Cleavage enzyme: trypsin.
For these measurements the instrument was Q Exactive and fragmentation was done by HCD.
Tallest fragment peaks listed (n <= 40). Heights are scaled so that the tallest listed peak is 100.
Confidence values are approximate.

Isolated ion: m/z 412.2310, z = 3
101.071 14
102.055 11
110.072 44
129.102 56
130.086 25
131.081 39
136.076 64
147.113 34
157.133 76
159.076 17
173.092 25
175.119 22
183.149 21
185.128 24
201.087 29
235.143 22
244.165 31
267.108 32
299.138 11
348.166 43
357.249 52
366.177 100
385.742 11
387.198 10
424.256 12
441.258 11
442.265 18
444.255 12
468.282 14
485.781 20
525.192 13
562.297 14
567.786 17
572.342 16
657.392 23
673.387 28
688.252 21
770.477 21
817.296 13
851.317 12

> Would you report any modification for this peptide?
No, none.

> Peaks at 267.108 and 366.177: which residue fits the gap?
The match is valine (V): gap 99.069, residue mass 99.068.

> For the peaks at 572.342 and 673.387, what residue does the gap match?
Measured gap 101.045 versus residue mass 101.048: a match to threonine (T).

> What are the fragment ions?
  147.113 y1
  357.249 y3
  572.342 y5
  673.387 y6
  267.108 b2
  366.177 b3
  562.297 b5
  129.102 y1-H2O
  130.086 y1-NH3
  468.282 y4-NH3
  348.166 b3-H2O
  101.071 immonium Q
  102.055 immonium E
  110.072 immonium H

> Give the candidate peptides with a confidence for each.
HEVPVTSQPIK
Assignment confidence: 0.99
Other possibilities: none

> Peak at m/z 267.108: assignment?
That peak, m/z 267.108, is b2: the first 2 residues (HE), charge 1+.